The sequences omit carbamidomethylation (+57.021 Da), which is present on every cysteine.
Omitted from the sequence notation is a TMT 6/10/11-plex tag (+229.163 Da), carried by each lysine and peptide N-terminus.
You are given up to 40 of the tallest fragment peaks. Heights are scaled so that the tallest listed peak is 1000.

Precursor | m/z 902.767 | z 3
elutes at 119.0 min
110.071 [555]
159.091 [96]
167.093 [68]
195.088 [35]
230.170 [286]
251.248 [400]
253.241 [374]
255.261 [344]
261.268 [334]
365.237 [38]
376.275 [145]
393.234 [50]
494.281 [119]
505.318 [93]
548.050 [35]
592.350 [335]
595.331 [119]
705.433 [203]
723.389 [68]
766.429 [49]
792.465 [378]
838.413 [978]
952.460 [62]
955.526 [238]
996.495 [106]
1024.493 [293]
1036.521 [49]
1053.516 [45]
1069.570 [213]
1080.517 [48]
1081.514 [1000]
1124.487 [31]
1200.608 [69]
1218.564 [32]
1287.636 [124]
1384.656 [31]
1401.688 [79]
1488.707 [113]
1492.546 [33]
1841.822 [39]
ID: YTTQDWGHSNSMNYSLSEK, near certain, 99%
PTMs: only the fixed ones; Matched intensity: 77%; Protein: Tektin (MGAL_10B037938, A0A8B6HQ37); Protein positions: 88-106
Assignments:
110.071 [555] (imm. H)
159.091 [96] (imm. W)
167.093 [68] (int GH-CO)
195.088 [35] (int GH)
230.170 [286] (cleaved tag)
251.248 [400] (?)
253.241 [374] (?)
255.261 [344] (?)
261.268 [334] (?)
365.237 [38] (a1)
376.275 [145] (y1)
393.234 [50] (b1)
494.281 [119] (b2)
505.318 [93] (y2)
548.050 [35] (?)
592.350 [335] (y3)
595.331 [119] (b3)
705.433 [203] (y4)
723.389 [68] (b4)
766.429 [49] (?)
792.465 [378] (y5)
838.413 [978] (b5)
952.460 [62] (?)
955.526 [238] (y6)
996.495 [106] (a6)
1024.493 [293] (b6)
1036.521 [49] (?)
1053.516 [45] (a7)
1069.570 [213] (y7)
1080.517 [48] (?)
1081.514 [1000] (b7)
1124.487 [31] (?)
1200.608 [69] (y8)
1218.564 [32] (b8)
1287.636 [124] (y9)
1384.656 [31] (y10-NH3)
1401.688 [79] (y10)
1488.707 [113] (y11)
1492.546 [33] (?)
1841.822 [39] (?)

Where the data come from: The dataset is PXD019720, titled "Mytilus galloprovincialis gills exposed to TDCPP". The sample is from Mytilus galloprovincialis. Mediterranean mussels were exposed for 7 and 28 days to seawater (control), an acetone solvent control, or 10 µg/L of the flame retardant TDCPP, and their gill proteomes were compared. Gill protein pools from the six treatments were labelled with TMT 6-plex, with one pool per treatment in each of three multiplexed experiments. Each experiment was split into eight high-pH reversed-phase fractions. The proteins were cleaved with trypsin. Run on LTQ Orbitrap Elite.